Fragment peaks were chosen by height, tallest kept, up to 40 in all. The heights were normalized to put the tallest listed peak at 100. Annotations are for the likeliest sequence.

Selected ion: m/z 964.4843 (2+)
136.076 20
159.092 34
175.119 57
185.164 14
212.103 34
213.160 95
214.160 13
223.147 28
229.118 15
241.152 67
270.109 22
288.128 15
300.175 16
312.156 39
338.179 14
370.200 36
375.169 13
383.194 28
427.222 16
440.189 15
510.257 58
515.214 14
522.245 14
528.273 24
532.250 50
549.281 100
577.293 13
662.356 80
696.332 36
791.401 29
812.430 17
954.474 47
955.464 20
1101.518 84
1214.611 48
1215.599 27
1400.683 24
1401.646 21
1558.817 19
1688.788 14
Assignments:
* 175.119 = y1 +R
* 338.179 = y2 +Y
* 549.281 = y4 +PN
* 662.356 = y5 +L
* 791.401 = y6 +E
* 954.474 = y7 +Y
* 1101.518 = y8 +F
* 1214.611 = y9 +I
* 1400.683 = y10 +W
* 241.152 = b2 +(+42.01)-VV
* 370.200 = b3 +E
* 427.222 = b4 +G
* 528.273 = b5 +T
* 532.250 = y4-NH3
* 223.147 = b2-H2O
* 510.257 = b5-H2O
* 696.332 = b6-H2O
* 213.160 = a2
* 955.464 = parent-H2O^2
* 212.103 = PN internal
* 229.118 = VE internal
* 136.076 = imm Y
* 159.092 = imm W
Peptide candidates:
- (+42.01)-VVEGTWIFYELPNYR, 90%
Mods: acetylation on the N-terminus; Chemical formula: C93H130N20O25; Species: Mus musculus; Measured neutral mass: 1926.954 Da; Order taken from the database: V1-V2, P12-N13

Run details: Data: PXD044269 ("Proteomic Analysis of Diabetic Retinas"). Species sampled: Mus musculus. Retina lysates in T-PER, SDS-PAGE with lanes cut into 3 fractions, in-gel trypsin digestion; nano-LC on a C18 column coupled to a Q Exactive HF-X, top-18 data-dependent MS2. Sample details: strain: C57BL/6J; material: retina; extract: global proteome (no glycan enrichment). Digested with trypsin. Note that fragmentation was by HCD.